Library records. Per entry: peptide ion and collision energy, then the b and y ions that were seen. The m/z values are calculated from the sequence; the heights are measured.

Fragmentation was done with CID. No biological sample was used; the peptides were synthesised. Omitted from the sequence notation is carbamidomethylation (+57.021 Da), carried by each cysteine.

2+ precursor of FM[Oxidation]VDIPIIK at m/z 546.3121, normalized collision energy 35
945.511 <80> = b8+
944.549 <19> = y8+
832.427 <65> = b7+
797.513 <999> = y7+
719.343 <14> = b6+
698.445 <369> = y6+
622.291 <113> = b5+
583.418 <126> = y5+
509.206 <75> = b4+
472.778 <104> = y8++
470.334 <244> = y4+
399.260 <7> = y7++
394.180 <125> = b3+
373.281 <13> = y3+
349.726 <2> = y6++
295.111 <312> = b2+
292.213 <1> = y5++
260.197 <49> = y2+

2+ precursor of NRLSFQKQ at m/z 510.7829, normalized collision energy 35
906.516 <2> = y7+
874.489 <735> = b7+
750.414 <59> = y6+
746.394 <999> = b6+
637.330 <37> = y5+
618.336 <322> = b5+
550.298 <39> = y4+
471.267 <167> = b4+
453.761 <35> = y7++
437.748 <47> = b7++
403.230 <26> = y3+
384.235 <71> = b3+
375.711 <4> = y6++
373.701 <9> = b6++
319.169 <1> = y5++
309.672 <8> = b5++
275.653 <142> = y4++
275.171 <142> = y2+
271.151 <72> = b2+
236.137 <4> = b4++
147.076 <66> = y1+

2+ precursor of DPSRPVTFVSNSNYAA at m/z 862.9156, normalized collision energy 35
1609.797 <1> = y15+
1564.739 <5> = b14+
1512.744 <1> = y14+
1425.712 <9> = y13+
1401.676 <45> = b13+
1287.633 <35> = b12+
1269.611 <59> = y12+
1200.601 <51> = b11+
1172.558 <7> = y11+
1086.558 <67> = b10+
1073.490 <69> = y10+
999.526 <393> = b9+
972.442 <52> = y9+
900.457 <85> = b8+
825.374 <61> = y8+
818.392 <999> = b15++
805.402 <131> = y15++
782.873 <924> = b14++
756.876 <62> = y14++
753.389 <76> = b7+
726.305 <215> = y7+
713.360 <14> = y13++
701.341 <60> = b13++
652.341 <103> = b6+
644.320 <19> = b12++
639.273 <29> = y6+
553.273 <4> = b5+
525.230 <20> = y5+
500.267 <4> = b9++
456.220 <53> = b4+
450.732 <3> = b8++
438.198 <10> = y4+
324.155 <17> = y3+
300.119 <4> = b3+

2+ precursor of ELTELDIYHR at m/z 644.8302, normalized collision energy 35
1159.611 <2> = y9+
1114.542 <135> = b9+
1046.526 <418> = y8+
977.483 <39> = b8+
945.479 <313> = y7+
816.436 <709> = y6+
814.419 <84> = b7+
703.352 <999> = y5+
701.335 <168> = b6+
588.325 <605> = y4+
586.308 <77> = b5+
580.309 <175> = y9++
557.774 <3> = b9++
523.767 <936> = y8++
475.241 <748> = y3+
473.243 <167> = y7++
473.224 <167> = b4+
408.722 <107> = y6++
352.180 <6> = y5++
344.182 <108> = b3+
312.178 <215> = y2+
243.134 <78> = b2+

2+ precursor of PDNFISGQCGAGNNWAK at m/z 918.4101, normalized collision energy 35
1738.760 <4> = y16+
1689.707 <38> = b16+
1623.733 <13> = y15+
1618.670 <36> = b15+
1509.690 <47> = y14+
1432.591 <41> = b14+
1362.622 <220> = y13+
1318.548 <38> = b13+
1249.538 <999> = y12+
1204.505 <17> = b12+
1162.506 <433> = y11+
1147.484 <76> = b11+
1105.484 <59> = y10+
1076.447 <14> = b10+
1019.425 <48> = b9+
977.426 <290> = y9+
869.884 <8> = y16++
859.394 <80> = b8+
817.395 <206> = y8+
812.370 <54> = y15++
760.374 <58> = y7+
755.349 <12> = y14++
731.336 <16> = b7+
689.337 <197> = y6+
681.815 <12> = y13++
674.314 <59> = b6+
632.315 <35> = y5+
625.273 <6> = y12++
587.282 <133> = b5+
581.757 <3> = y11++
553.246 <2> = y10++
518.272 <41> = y4+
489.217 <1> = y9++
474.198 <128> = b4+
404.229 <25> = y3+
327.130 <62> = b3+

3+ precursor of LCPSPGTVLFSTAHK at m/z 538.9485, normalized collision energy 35
1157.631 <1> = y11+
1060.579 <1> = y10+
1003.557 <1> = y9+
925.481 <1> = b9+
902.509 <1> = y8+
812.397 <3> = b8+
803.441 <4> = y7+
751.377 <11> = y14++
734.866 <5> = b14++
713.329 <1> = b7+
690.357 <7> = y6+
671.362 <999> = y13++
622.835 <6> = y12++
612.281 <1> = b6+
579.319 <27> = y11++
555.260 <1> = b5+
543.289 <2> = y5+
502.282 <3> = y9++
458.207 <1> = b4+
456.257 <4> = y4+
451.758 <1> = y8++
402.224 <1> = y7++
371.175 <2> = b3+
355.209 <3> = y3+
345.682 <1> = y6++
284.172 <1> = y2+
274.122 <172> = b2+
228.632 <1> = y4++

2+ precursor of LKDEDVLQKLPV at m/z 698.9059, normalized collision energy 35
1182.673 <999> = b10+
1155.626 <59> = y10+
1069.589 <137> = b9+
1040.599 <16> = y9+
941.494 <150> = b8+
911.556 <17> = y8+
813.435 <69> = b7+
796.529 <45> = y7+
642.364 <22> = y11++
640.366 <207> = b11++
601.283 <81> = b5+
591.840 <371> = b10++
584.377 <60> = y5+
578.316 <107> = y10++
535.298 <26> = b9++
486.256 <19> = b4+
471.251 <5> = b8++
456.318 <70> = y4+
456.282 <70> = y8++
407.221 <1> = b7++
357.213 <23> = b3+
328.223 <65> = y3+
242.186 <36> = b2+
215.139 <377> = y2+

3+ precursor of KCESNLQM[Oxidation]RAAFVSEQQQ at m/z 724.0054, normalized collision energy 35
1310.616 <1> = y11+
1305.604 <1> = b11+
1234.567 <1> = b10+
1163.580 <2> = y10+
1163.530 <2> = b9+
1021.457 <34> = y17++
1012.470 <930> = b17++
1007.479 <12> = y9+
1007.428 <12> = b8+
948.441 <624> = b16++
941.442 <9> = y16++
936.442 <23> = y8+
884.411 <282> = b15++
876.920 <22> = y15++
865.405 <58> = y7+
860.393 <11> = b7+
833.404 <33> = y14++
819.890 <198> = b14++
776.383 <999> = y13++
776.374 <999> = b13++
732.334 <7> = b6+
726.840 <2> = b12++
718.337 <18> = y6+
653.306 <200> = b11++
619.268 <239> = y5+
619.250 <239> = b5+
617.787 <62> = b10++
582.294 <25> = y10++
582.268 <25> = b9++
532.236 <26> = y4+
505.208 <6> = b4+
504.218 <8> = b8++
418.175 <6> = b3+
403.194 <26> = y3+
310.129 <11> = b5++
289.133 <2> = b2+
275.135 <38> = y2+
253.107 <1> = b4++
209.591 <1> = b3++

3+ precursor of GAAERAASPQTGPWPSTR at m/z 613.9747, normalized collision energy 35
1380.666 <9> = b14+
1213.596 <3> = y11+
1126.564 <13> = y10+
1097.533 <148> = b12+
1040.512 <97> = b11+
1029.511 <17> = y9+
939.464 <152> = b10+
901.453 <233> = y8+
856.429 <90> = y16++
833.403 <20> = b17++
820.911 <41> = y15++
811.406 <28> = b9+
800.405 <358> = y7+
782.879 <36> = b16++
756.389 <77> = y14++
743.383 <958> = y6+
739.363 <33> = b15++
714.353 <662> = b8+
690.836 <400> = b14++
678.339 <33> = y13++
646.331 <60> = y5+
642.820 <10> = y12++
627.321 <417> = b7+
607.302 <224> = y11++
563.786 <999> = y10++
556.284 <75> = b6+
549.270 <814> = b12++
520.760 <405> = b11++
515.259 <34> = y9++
485.247 <67> = b5+
470.236 <238> = b10++
460.251 <543> = y4+
451.230 <278> = y8++
406.206 <38> = b9++
400.706 <190> = y7++
372.195 <383> = y6++
363.199 <26> = y3+
357.680 <12> = b8++
329.146 <8> = b4+
323.669 <11> = y5++
314.164 <12> = b7++
276.167 <10> = y2+
243.127 <9> = b5++
230.629 <23> = y4++
200.103 <10> = b3+
182.103 <1> = y3++
175.119 <3> = y1+

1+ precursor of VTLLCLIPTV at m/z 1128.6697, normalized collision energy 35
1029.601 <10> = y9+
1011.591 <73> = b9+
928.554 <3> = y8+
910.543 <23> = b8+
815.470 <11> = y7+
813.490 <999> = b7+
702.385 <15> = y6+
700.406 <250> = b6+
587.322 <24> = b5+
542.355 <8> = y5+
429.271 <7> = y4+
427.292 <13> = b4+
316.187 <1> = y3+
314.207 <1> = b3+

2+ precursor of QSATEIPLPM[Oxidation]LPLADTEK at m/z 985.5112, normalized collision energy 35
1841.957 <2> = y17+
1823.910 <5> = b17+
1754.924 <1> = y16+
1683.887 <10> = y15+
1593.819 <9> = b15+
1582.840 <16> = y14+
1478.792 <10> = b14+
1453.797 <60> = y13+
1407.755 <13> = b13+
1340.713 <999> = y12+
1243.660 <20> = y11+
1197.618 <29> = b11+
1130.576 <353> = y10+
1084.534 <8> = b10+
1033.523 <8> = y9+
937.499 <2> = b9+
921.482 <19> = y17++
886.488 <30> = y8+
877.966 <14> = y16++
842.447 <10> = y15++
840.446 <86> = b8+
791.923 <4> = y14++
773.404 <72> = y7+
727.402 <51> = y13++
727.362 <51> = b7+
676.351 <3> = y6+
670.860 <32> = y12++
630.309 <105> = b6+
622.334 <3> = y11++
565.792 <23> = y10++
563.267 <8> = y5+
517.265 <22> = y9++
517.225 <22> = b5+
492.230 <10> = y4+
388.183 <5> = b4+
377.203 <10> = y3+
287.135 <2> = b3+